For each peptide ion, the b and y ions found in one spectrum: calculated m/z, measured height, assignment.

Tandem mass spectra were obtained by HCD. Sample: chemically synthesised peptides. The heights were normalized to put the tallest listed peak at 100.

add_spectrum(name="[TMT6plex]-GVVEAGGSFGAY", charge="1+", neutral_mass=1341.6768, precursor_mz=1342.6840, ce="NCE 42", masses=[182.081,287.192,386.260,485.328,614.371,685.408,742.430,799.451,886.483], heights=[3,82,100,48,55,11,12,8,4], ann=["y1","b1","b2","b3","b4","b5","b6","b7","b8"])

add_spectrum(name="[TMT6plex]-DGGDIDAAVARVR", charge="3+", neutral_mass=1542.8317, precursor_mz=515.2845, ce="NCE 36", masses=[175.119,251.166,274.187,300.701,336.219,345.197,371.738,429.251,430.288,459.240,485.793,501.326,571.817,574.267,600.328,635.833,671.431,685.367,687.351,742.468,802.378,857.495,873.415,944.452], heights=[18,2,4,3,5,5,100,4,2,4,34,7,1,60,16,12,3,6,9,4,41,2,6,5], ann=["y1","y4 2+","y2","y5 2+","y6 2+","b1","y7 2+","y8 2+","y3","b3","y9 2+","y4","y11 2+","b4","y12 2+","b11 2+","y6","b12 2+","b5","y7","b6","y8","b7","b8"])

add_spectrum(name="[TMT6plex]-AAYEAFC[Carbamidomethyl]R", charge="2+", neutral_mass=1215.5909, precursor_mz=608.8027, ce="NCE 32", masses=[175.119,301.207,335.150,372.244,482.218,535.308,553.255,664.350,682.298,735.387,845.361,882.456,916.398,1042.487], heights=[56,40,7,30,6,23,64,80,12,100,24,61,44,21], ann=["y1","b1","y2","b2","y3","b3","y4","b4","y5","b5","y6","b6","y7","b7"])

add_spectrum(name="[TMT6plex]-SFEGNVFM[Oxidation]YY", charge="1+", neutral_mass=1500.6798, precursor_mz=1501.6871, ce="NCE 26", masses=[317.202,464.271,492.180,593.313,639.248,650.335,764.378,863.446,1010.514,1157.550,1185.492,1320.613], heights=[5,7,2,34,2,9,48,100,95,56,4,50], ann=["b1","b2","y3","b3","y4","b4","b5","b6","b7","b8","y9","b9"])

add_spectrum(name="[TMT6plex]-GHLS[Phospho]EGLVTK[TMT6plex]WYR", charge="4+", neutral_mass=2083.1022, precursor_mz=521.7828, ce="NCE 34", masses=[175.119,212.629,269.171,287.192,338.182,352.670,424.251,441.263,445.702,491.787,524.262,537.335,541.321,597.863,626.374,690.896,774.395], heights=[14,15,7,6,4,7,100,4,10,33,12,6,52,18,60,21,3], ann=["y1","b2 2+","b3 2+","b1","y2","b4 2+","b2","y4 2+","b6 2+","y5 2+","y3","b3","y6 2+","y7 2+","y8 2+","y9 2+","y10 2+"])

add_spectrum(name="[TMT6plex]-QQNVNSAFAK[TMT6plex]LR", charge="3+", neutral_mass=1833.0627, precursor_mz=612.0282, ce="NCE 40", masses=[120.081,175.119,288.203,358.229,358.753,432.287,467.805,486.287,511.321,568.343,600.330,617.877,645.461,674.899,738.928,773.941,813.442,830.483,863.566,900.474,934.604,971.511,1021.636,1135.678,1189.616,1234.747,1348.790,1476.848], heights=[31,80,11,64,3,9,4,58,5,8,100,5,6,9,17,11,24,26,26,15,19,18,25,39,8,11,11,5], ann=["immonium F","y1","y2","b1","y4 2+","y5 2+","y6 2+","b2","y7 2+","y8 2+","b3","y9 2+","y3","y10 2+","y11 2+","b10 2+","b5","b11 2+","y5","b6","y6","b7","y7","y8","b9","y9","y10","y11"])

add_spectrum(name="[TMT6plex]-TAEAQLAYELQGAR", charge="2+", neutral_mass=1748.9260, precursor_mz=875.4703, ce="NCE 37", masses=[175.119,246.156,303.178,331.218,402.255,431.236,531.298,544.320,602.335,673.363,730.393,836.426,843.477,907.463,914.514,1020.547,1077.578,1148.606,1206.620,1219.643,1319.704,1348.686,1419.723,1447.763], heights=[48,5,16,54,37,14,82,54,41,11,100,21,54,36,65,29,19,23,29,54,7,23,42,2], ann=["y1","y2","y3","b1","b2","y4","b3","y5","b4","y6","b5","y7","b6","y8","b7","y9","b8","y10","b9","y11","b10","y12","y13","b11"])

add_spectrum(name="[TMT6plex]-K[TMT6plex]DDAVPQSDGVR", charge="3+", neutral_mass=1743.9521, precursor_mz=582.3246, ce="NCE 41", masses=[175.119,294.218,331.209,351.731,379.693,409.245,444.763,446.236,494.297,533.268,542.824,606.853,650.369,661.326,702.455,707.883,736.393,758.379,817.482,857.448,888.519,928.485,987.588,1043.512,1158.539], heights=[23,2,44,15,5,100,31,2,24,7,2,4,1,8,1,4,3,34,12,3,11,12,7,4,2], ann=["y1","b1 2+","y3","b2 2+","y7 2+","b3 2+","b4 2+","y4","b5 2+","y5","b6 2+","b7 2+","b8 2+","y6","b2","b9 2+","b10 2+","y7","b3","y8","b4","y9","b5","y10","y11"])

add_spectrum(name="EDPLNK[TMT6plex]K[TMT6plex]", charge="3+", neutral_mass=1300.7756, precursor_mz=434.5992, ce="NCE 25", masses=[245.077,367.270,376.276,424.292,480.834,529.360,586.874], heights=[8,30,43,100,39,87,2], ann=["b2","y2 2+","y1","y3 2+","y4 2+","y5 2+","y6 2+"])

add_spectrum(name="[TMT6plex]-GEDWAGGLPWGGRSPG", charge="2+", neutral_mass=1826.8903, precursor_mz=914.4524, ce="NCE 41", masses=[173.092,260.124,287.192,416.234,473.247,530.268,531.261,716.347,717.341,784.894,788.378,813.400,845.399,902.421,926.484,983.506,1015.505,1040.527,1111.564,1112.557,1297.644,1298.637,1412.671], heights=[25,8,12,21,5,12,100,3,17,4,13,21,13,48,3,3,20,8,9,4,23,11,4], ann=["y2","y3","b1","b2","y5","y6","b3","y7","b4","b13 2+","b5","y8","b6","b7","y9","y10","b8","y11","y12","b9","y13","b10","y14"])

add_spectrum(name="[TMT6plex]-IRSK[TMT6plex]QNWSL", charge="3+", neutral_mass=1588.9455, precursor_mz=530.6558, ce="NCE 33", masses=[132.102,219.134,250.181,293.697,343.254,405.213,472.326,536.356,593.377,624.357,686.417,729.933], heights=[50,100,20,13,10,13,13,20,53,20,37,33], ann=["y1","y2","b2 2+","b3 2+","b1","y3","b4 2+","b5 2+","b6 2+","y8 2+","b7 2+","b8 2+"])

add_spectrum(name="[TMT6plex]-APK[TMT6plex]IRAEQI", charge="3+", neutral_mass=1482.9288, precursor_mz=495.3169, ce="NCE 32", masses=[132.102,260.160,301.207,378.263,434.805,512.855,592.372,612.895,676.924], heights=[25,12,52,43,41,7,100,23,18], ann=["y1","y2","b1","b3 2+","b4 2+","b5 2+","y8 2+","b7 2+","b8 2+"])